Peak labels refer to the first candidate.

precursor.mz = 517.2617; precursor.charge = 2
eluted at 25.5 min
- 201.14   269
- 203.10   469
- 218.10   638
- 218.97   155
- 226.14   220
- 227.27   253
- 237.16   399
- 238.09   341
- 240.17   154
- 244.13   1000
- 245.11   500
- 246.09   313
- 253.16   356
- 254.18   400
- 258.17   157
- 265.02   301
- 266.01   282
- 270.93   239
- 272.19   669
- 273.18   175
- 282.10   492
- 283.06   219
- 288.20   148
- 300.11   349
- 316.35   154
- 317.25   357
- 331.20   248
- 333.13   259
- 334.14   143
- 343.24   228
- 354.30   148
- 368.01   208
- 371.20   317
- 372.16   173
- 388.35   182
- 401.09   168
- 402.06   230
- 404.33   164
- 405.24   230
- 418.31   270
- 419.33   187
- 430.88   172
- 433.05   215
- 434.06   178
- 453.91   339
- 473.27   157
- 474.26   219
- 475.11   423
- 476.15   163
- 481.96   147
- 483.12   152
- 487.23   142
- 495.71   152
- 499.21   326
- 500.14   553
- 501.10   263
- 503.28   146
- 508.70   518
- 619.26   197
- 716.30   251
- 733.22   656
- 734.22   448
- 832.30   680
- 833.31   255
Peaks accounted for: {"b2-H2O": 226.14, "b2": 244.13, "y3": 317.25, "b3": 331.20, "b4-NH3": 401.09, "b4": 418.31, "y5": 487.23, "parent-H2O^2+": 508.70}
Candidates:
1) NESSEGLGLK	fairly confident
Modified residues: none; Chemical formula: C42H72N12O18; Precursor error: +0.1 ppm; Share of listed intensity explained: 15%; Bond coverage: 5 of 9; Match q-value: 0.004; Source protein: Sensor histidine kinase YbdK (ybdK, O31433); Taxon: Bacillus subtilis; Observed mass: 1032.509 Da; Residues the ladder does not order: N1-E2, G6-L7, G8-K10

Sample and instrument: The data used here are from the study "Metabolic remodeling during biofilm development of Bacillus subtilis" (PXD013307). The sample was sourced from Bacillus subtilis subsp. subtilis NCIB 3610 = ATCC 6051 = DSM 10. Recorded for this sample: strain: NCIB 3610; material: pellicle biofilm cells; time: 28 h. Digestion protease: trypsin. Ions fragmented via HCD. Fragment masses are of low resolution, good to about 0.5 m/z.